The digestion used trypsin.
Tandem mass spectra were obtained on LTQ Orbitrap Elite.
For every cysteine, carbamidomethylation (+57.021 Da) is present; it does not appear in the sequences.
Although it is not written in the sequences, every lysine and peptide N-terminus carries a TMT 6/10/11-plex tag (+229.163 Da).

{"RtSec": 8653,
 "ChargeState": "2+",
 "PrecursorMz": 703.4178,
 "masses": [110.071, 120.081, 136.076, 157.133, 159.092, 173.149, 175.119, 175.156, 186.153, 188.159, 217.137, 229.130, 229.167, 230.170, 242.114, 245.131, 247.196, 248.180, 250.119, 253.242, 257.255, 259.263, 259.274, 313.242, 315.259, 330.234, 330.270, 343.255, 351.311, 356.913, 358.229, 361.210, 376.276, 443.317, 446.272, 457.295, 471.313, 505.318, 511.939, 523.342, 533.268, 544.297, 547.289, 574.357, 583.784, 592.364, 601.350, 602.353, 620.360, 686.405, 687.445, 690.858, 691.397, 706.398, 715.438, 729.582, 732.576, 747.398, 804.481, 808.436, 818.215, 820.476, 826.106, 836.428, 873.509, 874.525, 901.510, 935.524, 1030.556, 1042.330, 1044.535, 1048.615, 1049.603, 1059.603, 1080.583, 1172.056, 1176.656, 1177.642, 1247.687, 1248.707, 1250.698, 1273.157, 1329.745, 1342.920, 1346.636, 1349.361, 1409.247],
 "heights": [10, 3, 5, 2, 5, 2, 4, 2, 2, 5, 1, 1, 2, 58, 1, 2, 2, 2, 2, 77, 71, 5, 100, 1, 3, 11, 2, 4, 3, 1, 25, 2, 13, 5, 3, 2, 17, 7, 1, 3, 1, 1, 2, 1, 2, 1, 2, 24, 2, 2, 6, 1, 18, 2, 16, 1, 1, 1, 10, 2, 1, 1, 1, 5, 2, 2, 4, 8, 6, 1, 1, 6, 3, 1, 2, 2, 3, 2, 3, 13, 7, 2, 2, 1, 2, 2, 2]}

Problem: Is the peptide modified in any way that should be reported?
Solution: No.

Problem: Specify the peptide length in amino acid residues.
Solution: Peptide length = 7 residues.

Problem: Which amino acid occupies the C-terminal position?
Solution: K = lysine.

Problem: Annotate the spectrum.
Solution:
- y1 +K, 376.276
- y2 +E, 505.318
- y3 +W, 691.397
- y4 +L, 804.481
- y5 +M, 935.524
- y6 +I, 1048.615
- b1 +Q, 358.229
- b2 +I, 471.313
- b3 +M, 602.353
- b4 +L, 715.438
- b5 +W, 901.510
- b6 +E, 1030.556
- a1, 330.234
- a2, 443.317
- a3, 574.357
- a4, 687.445
- internal IMLW, 544.297
- W immonium, 159.092
- cleaved tag, 230.170

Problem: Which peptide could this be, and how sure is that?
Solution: QIMLWEK [confident]

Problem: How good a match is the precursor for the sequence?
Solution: Theoretical m/z 703.4175; mass error +0.4 ppm.

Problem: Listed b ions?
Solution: b1, b2, b3, b4, b5 and b6.

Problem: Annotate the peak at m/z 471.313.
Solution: At m/z 471.313 the ion is b2, which denotes the first 2 residues (QI), charge 1+.

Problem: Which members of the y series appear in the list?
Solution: y1, y2, y3, y4, y5 and y6.